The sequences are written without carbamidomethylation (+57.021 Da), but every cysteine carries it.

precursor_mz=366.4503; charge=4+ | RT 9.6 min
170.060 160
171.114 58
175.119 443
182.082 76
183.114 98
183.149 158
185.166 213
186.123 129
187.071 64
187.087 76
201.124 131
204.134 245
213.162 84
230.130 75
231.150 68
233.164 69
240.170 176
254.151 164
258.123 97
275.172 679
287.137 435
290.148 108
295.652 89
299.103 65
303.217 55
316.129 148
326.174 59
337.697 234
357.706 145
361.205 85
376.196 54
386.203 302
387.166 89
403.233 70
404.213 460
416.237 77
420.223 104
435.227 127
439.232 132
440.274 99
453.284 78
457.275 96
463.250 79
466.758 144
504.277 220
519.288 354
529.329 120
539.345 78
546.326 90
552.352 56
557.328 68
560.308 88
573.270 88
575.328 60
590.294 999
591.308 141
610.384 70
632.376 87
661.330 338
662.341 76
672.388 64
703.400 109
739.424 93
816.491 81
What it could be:
- KYFVGEEAVHKR, 90%
Elemental formula: C67H103N19O18
Calculated mass: 1461.7728 Da
Intensity explained: 16%
Residues the ladder does not order: K1-F3, G5-E6
Fragment matches: 175.119 y1, 204.134 y5+++, 303.217 y2, 361.205 y6-H2O++, 439.232 b3, 440.274 y3, 463.250 y8++, 504.277 y9-NH3++, 539.345 y4, 610.384 y5, 739.424 y6

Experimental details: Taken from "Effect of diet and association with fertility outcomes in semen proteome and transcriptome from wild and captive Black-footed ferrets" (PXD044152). In terms of species, the sample is from Mustela nigripes. Recorded for this sample: material: semen (pooled by diet group); method: C18 nanoLC 60 min, Orbitrap Exploris 480, data-dependent acquisition. The protease used was trypsin.